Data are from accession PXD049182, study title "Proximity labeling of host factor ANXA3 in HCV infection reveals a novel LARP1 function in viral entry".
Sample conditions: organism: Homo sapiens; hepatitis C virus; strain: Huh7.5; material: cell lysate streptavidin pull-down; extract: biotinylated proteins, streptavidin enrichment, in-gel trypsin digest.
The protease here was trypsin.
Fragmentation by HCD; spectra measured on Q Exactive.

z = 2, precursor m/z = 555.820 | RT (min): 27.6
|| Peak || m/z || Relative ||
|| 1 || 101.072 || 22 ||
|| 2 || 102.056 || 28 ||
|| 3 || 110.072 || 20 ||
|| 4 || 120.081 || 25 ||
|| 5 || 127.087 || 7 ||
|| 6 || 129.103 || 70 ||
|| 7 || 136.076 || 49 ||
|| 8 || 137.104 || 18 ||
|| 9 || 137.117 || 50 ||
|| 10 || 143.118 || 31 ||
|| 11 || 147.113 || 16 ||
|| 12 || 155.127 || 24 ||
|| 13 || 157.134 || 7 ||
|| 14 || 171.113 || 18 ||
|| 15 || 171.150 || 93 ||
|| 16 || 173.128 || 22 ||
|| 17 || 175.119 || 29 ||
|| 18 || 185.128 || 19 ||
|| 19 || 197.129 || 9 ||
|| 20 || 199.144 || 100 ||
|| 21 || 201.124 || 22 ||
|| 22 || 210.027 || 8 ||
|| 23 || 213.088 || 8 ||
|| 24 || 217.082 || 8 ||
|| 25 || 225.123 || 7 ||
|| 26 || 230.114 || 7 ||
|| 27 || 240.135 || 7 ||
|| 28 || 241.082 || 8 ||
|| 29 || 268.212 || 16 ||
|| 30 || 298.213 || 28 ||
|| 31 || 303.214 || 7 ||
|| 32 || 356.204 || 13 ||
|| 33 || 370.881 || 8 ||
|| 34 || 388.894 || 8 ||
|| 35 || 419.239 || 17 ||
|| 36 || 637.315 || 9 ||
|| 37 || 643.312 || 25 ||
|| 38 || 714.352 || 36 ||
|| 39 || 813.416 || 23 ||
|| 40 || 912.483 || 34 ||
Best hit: VVVVAGETGSGK(+8) (prob. 0.99)
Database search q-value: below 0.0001; Observed mass: 1109.625 Da
Peak identities: E immonium at 102.056, y1-H2O at 137.117, y1 at 155.127, a2 at 171.150, b2 at 199.144, b3 at 298.213, y4 at 356.204, y7 at 643.312, y8 at 714.352, y9 at 813.416, y10 at 912.483